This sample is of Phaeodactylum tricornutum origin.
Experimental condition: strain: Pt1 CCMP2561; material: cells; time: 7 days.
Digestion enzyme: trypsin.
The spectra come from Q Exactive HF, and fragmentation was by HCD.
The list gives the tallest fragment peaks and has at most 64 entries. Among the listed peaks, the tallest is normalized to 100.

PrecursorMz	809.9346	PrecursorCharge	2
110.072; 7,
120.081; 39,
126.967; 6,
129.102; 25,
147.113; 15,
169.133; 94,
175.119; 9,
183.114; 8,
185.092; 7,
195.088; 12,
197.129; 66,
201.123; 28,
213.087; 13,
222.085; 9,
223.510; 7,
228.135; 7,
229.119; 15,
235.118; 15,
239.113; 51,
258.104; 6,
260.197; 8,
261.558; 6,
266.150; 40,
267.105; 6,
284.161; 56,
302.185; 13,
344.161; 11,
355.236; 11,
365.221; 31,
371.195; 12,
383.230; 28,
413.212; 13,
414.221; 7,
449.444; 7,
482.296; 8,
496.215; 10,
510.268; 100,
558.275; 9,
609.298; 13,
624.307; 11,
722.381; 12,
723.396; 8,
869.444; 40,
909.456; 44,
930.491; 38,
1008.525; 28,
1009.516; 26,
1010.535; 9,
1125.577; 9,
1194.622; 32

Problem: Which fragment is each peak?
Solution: 147.113 [y1], 413.212 [y3], 510.268 [y4], 624.307 [y5], 909.456 [y7], 1008.525 [y8], 1194.622 [y10], 229.119 [b2], 129.102 [y1-H2O], 201.123 [a2], 266.150 [internal PVS-H2O], 284.161 [internal PVS], 383.230 [internal VPVS], 482.296 [internal PVSVV], 110.072 [imm H]

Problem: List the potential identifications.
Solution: EVPVSVVVWNPHEK
P(correct): 0.99

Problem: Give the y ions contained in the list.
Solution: y1, y3, y4, y5, y7, y8 and y10.

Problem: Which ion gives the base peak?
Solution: What appears at m/z 510.268 is y4, namely the last 4 residues (PHEK), charge 1+.

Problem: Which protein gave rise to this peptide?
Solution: glucose-6-phosphate 1-epimerase (PTTT1_LOCUS30700, A0A8J9S988), residues 245 to 258.

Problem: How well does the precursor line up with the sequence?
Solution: A theoretical m/z of 809.9330 puts the error at +1.9 ppm.